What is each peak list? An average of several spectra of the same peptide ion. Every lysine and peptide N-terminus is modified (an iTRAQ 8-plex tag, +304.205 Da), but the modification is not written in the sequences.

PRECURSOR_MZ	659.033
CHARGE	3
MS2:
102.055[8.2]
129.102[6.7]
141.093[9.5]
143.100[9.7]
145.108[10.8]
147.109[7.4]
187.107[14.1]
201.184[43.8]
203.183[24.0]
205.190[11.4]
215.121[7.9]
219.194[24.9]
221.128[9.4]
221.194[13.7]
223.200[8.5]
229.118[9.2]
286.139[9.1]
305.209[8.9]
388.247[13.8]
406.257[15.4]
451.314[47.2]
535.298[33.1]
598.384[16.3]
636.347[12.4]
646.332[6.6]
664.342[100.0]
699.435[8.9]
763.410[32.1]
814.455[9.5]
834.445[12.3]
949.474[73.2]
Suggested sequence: TEEVADVLDTFK 99%
Mods: only the fixed ones; Elemental formula: C74[13C]14H143N19[15N]2O29; Calculated monoisotopic mass: 1974.0771 Da; Intensity explained: 65%; Cleavages seen: 10 of 11; Species: Arabidopsis thaliana
Fragment assignments: 102.055: immonium E, 229.118: internal EV, 286.139: internal VAD, 305.209: cleaved tag, 406.257: b1, 451.314: y1, 535.298: b2, 598.384: y2, 636.347: a3, 646.332: b3-H2O, 664.342: b3, 699.435: y3, 763.410: b4, 814.455: y4, 834.445: b5, 949.474: b6

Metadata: The biological source of the sample is Arabidopsis thaliana. The technique used to fragment the peptides was HCD.